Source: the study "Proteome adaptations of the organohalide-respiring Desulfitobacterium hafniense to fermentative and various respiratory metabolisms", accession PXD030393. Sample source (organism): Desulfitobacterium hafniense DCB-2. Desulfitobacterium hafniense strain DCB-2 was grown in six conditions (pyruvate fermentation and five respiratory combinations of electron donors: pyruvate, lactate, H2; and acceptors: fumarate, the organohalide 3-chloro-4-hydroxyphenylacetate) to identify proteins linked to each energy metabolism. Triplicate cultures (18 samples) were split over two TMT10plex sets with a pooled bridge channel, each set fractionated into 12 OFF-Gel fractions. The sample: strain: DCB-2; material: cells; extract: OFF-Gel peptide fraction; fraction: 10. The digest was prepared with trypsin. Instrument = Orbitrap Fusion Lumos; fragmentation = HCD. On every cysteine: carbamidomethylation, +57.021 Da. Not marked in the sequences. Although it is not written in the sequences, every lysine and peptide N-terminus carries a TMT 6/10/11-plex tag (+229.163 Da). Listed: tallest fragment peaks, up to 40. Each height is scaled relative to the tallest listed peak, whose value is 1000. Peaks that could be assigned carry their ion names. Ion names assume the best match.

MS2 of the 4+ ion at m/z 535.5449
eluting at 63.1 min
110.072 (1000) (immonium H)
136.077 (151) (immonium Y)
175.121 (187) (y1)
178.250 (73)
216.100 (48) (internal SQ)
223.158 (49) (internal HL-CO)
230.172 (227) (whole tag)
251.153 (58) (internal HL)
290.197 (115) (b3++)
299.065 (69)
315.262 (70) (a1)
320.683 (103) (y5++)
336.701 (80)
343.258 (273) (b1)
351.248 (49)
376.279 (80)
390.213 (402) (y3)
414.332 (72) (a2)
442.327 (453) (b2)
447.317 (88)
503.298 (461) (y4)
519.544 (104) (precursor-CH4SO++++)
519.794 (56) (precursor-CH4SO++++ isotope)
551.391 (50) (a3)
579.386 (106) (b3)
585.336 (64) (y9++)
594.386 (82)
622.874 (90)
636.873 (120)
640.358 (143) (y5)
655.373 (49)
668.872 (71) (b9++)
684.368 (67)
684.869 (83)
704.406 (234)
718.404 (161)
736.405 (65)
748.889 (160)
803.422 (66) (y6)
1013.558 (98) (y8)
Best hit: LVHEM(ox)DRPLYHLSQR (high)
PTMs: oxidation on M5
Formula: C91[13C]4H152N27[15N]O26S
Calculated monoisotopic mass: 2138.1258 Da
Precursor mass error: +11.5 ppm
Matched intensity: 74%
Bond coverage: 10 of 14
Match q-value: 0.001
Taxon: Desulfitobacterium hafniense
Residues whose order the peaks leave open: E4-D6, P8-L9, S13-Q14